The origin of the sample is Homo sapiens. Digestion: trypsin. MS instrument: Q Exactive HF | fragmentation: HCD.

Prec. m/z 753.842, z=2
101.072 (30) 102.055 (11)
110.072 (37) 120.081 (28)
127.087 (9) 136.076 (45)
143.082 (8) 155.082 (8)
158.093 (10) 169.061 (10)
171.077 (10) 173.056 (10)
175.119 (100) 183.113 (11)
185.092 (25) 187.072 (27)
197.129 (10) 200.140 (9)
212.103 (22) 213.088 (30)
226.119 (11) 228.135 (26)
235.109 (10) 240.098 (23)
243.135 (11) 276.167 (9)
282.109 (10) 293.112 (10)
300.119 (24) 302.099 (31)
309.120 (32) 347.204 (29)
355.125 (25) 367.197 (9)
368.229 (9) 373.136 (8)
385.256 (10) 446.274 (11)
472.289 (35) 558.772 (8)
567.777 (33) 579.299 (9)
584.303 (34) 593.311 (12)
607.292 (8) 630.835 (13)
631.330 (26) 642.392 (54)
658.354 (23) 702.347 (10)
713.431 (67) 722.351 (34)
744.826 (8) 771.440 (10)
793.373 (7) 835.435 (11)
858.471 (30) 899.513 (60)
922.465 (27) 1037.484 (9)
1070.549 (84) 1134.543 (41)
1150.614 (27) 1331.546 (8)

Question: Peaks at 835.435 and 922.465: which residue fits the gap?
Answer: The peaks are 87.030 apart, matching serine (S) with residue mass 87.032.

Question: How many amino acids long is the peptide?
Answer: It contains 14 residues.

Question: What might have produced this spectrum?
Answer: EGADPDSIEM(ox)VATR 0.99

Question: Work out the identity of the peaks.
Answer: 102.055 a1 | 158.093 y1-NH3 | 169.061 b2-H2O | 175.119 y1 | 187.072 b2 | 240.098 b3-H2O | 276.167 y2 | 282.109 internal PDS-H2O | 300.119 internal PDS | 347.204 y3 | 355.125 b4-H2O | 373.136 b4 | 446.274 y4 | 558.772 y10-H2O 2+ | 567.777 y10 2+ | 593.311 y5 | 658.354 y6-CH4SO | 722.351 y6 | 771.440 y7-CH4SO | 835.435 y7 | 858.471 y8-CH4SO | 922.465 y8 | 1037.484 y9 | 1070.549 y10-CH4SO | 1134.543 y10

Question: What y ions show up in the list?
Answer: y1, y2, y3, y4, y5, y6, y7, y8, y9 and y10.